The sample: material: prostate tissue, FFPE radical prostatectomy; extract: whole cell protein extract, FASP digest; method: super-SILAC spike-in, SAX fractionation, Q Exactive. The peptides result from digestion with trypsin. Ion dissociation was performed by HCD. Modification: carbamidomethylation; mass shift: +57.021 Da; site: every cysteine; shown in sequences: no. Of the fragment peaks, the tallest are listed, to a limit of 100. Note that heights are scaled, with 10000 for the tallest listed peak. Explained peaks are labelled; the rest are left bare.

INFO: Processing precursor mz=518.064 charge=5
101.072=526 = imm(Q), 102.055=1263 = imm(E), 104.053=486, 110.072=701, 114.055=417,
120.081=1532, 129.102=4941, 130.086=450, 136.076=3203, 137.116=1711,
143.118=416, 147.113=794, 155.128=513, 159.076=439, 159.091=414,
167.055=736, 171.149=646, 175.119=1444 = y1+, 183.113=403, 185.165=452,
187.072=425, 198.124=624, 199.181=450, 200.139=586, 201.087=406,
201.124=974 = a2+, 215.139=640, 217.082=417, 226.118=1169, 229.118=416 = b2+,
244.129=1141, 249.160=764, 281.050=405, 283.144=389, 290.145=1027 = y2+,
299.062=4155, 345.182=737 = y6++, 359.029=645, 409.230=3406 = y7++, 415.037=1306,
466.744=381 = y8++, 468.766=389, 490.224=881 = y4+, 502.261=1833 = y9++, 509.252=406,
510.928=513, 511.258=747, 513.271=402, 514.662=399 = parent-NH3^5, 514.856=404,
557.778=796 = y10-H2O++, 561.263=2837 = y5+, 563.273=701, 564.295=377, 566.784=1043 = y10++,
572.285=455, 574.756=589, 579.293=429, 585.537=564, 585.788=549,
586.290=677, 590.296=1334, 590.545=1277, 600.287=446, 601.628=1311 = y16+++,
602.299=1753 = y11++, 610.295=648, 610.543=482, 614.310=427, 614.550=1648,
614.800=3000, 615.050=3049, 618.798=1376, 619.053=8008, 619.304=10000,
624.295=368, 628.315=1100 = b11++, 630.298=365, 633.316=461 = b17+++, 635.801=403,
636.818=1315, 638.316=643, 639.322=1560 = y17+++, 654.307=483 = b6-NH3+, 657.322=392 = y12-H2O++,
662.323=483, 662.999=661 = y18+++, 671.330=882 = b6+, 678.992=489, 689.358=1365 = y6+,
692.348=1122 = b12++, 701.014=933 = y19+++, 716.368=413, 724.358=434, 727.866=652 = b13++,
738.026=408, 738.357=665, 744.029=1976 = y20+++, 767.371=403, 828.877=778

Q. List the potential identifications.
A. LDKENALDRAEQAEADKKAAEDR
Estimated probability: 0.99

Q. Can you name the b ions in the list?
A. b2, b6, b11, b12, b13 and b17.